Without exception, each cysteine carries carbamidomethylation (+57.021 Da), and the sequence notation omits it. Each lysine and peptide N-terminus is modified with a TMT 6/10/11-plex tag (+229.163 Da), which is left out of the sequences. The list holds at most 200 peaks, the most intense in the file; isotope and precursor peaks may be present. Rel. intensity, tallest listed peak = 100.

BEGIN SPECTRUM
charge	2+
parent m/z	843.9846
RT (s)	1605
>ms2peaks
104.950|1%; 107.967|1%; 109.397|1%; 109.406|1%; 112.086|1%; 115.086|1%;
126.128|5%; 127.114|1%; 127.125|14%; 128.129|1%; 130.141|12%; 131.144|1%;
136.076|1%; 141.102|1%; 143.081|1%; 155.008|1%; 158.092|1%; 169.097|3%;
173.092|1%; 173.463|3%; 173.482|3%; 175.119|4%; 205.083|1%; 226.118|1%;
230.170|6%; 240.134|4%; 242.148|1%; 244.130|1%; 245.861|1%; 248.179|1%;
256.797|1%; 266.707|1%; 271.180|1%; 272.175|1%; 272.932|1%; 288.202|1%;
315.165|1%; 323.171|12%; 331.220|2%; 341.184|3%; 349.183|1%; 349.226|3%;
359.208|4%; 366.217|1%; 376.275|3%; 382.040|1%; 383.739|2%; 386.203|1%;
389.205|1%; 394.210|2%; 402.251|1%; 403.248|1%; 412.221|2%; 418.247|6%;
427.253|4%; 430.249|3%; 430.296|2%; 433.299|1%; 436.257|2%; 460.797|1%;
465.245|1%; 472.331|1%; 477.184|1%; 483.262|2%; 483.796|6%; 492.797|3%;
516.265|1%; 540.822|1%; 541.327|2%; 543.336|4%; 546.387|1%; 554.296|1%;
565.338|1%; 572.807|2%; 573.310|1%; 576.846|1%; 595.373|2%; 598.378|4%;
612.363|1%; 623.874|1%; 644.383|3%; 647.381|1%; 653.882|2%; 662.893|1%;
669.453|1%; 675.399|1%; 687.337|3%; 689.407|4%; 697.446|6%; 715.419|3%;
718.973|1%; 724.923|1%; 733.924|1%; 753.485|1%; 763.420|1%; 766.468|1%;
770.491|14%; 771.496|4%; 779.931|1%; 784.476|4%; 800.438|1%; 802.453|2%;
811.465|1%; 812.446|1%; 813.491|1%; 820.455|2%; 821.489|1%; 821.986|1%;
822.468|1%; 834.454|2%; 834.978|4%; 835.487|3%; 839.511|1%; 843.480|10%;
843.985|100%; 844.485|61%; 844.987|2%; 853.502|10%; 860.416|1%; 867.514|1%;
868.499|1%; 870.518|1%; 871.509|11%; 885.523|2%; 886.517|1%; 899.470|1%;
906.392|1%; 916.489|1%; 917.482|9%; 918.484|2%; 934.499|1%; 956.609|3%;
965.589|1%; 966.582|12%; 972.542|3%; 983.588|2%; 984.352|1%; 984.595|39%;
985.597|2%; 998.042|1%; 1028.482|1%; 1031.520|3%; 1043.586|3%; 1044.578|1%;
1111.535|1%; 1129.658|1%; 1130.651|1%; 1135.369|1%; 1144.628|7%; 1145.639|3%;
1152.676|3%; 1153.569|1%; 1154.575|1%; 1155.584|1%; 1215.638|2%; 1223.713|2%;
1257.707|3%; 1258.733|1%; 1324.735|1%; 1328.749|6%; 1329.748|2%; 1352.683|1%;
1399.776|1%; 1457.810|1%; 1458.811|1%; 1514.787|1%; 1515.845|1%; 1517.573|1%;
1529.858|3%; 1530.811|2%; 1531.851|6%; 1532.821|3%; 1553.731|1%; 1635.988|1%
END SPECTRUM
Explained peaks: y1 +R (175.119), y2 +L (288.202), y4 +LA (472.331), y7 +NLA (770.491), y8 +N[+0.9840] (885.523), y9 +S (972.542), y10 +A (1043.586), y11 +T (1144.628), y12 +L (1257.707), b1 +E (359.208), b2 +A (430.249), b3 +L (543.336), b4 +T (644.383), b5 +A (715.419), b6 +S (802.453), b7 +N[+0.9840] (917.482), b8 +N (1031.520), b10 +LA (1215.638), b11 +L (1328.749), b12 +A (1399.776), y1-17 (158.092), y2-17 (271.180), y8-17 (868.499), b7-18 (899.470), a1 (331.220), a2 (402.251), prec-18^2 (834.978), prec^2 (843.985), immonium R-17 (112.086), cleaved tag (230.170), tag reporter (126.128), tag reporter (127.125), tag reporter (128.129), tag reporter (130.141), tag reporter (131.144), y7 13C (771.496), prec-18^2 13C (835.487), prec^2 13C (844.485), prec^2 13C2 (844.987), b7 13C (918.484), y11 13C (1145.639), b11 13C (1329.748)
Best hit: EALTASN[+0.9840]NLALALR, probability 99%
Modified residues: deamidation on N7
Molecular formula: C70[13C]4H128N19[15N]O24
Monoisotopic mass: 1685.9515 Da
Bond coverage: 12 of 13
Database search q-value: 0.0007
Protein match: Uncharacterized protein (CHLRE_12g495250v5, A0A2K3D212)
Location: 504-517
Neutral mass: 1685.955 Da
Residues whose order the peaks leave open: L9-A10

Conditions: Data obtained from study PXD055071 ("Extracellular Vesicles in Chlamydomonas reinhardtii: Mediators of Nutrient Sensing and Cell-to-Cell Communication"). Source species: Chlamydomonas reinhardtii. Sample conditions: material: extracellular vesicles from culture medium. The enzyme used for digestion was trypsin. Spectra from Orbitrap Fusion, fragmentation method HCD.